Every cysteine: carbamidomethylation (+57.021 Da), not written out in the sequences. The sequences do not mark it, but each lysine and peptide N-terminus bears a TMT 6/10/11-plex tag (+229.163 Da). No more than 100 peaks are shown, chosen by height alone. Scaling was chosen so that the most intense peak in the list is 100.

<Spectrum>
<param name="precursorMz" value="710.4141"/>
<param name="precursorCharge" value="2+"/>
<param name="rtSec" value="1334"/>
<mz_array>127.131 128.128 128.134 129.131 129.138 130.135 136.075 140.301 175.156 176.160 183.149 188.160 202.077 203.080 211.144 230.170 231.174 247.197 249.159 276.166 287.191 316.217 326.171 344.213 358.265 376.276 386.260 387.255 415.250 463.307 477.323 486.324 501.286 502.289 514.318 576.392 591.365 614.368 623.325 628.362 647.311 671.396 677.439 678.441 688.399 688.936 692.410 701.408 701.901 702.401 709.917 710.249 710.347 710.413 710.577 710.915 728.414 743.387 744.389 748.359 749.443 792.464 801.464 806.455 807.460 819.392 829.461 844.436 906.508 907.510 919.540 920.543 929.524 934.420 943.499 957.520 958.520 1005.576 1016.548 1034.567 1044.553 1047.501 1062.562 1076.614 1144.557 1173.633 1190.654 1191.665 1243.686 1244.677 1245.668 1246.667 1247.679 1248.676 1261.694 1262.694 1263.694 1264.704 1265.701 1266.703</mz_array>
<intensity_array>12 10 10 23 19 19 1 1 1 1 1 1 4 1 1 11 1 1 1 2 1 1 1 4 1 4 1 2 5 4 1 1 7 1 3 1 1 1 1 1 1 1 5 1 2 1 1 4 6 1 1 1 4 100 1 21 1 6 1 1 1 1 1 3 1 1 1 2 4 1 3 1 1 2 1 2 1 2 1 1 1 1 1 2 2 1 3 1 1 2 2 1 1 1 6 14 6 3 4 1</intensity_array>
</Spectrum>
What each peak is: reporter ion (127.131), reporter ion (128.128), reporter ion (128.134), reporter ion (129.131), reporter ion (129.138), reporter ion (130.135), cleaved tag (230.170), cleaved tag isotope (231.174), a1 (316.217), b1 (344.213), y1-18 (358.265), y1 (376.276), a2 (387.255), b2 (415.250), y2 (463.307), a3 (486.324), b3 (514.318), y3 (576.392), b4 (628.362), y4 (677.439), y4 isotope (678.441), prec-18^2 (701.408), prec-17^2 (701.901), prec-17^2 isotope (702.401), prec^2 (710.413), prec^2 isotope (710.915), b5 (743.387), b5 isotope (744.389), y5 (792.464), b6 (844.436), y6 (906.508), y6 isotope (907.510), a7 (929.524), b7 (957.520), b7 isotope (958.520), y7 (1005.576), b8 (1044.553), y8 (1076.614)
ID: NAVNDTISK, 0.99
Mass error: +0.1 ppm; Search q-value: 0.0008

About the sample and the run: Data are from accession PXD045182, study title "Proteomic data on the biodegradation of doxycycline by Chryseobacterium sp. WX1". The biological source of the sample is Chryseobacterium sp. P567. Experimental condition: strain: WX1; material: cells; time: 24 h; medium: doxycycline degradation medium. The peptides result from digestion with trypsin. Instrument used: Orbitrap Exploris 480. Fragmentation used: HCD.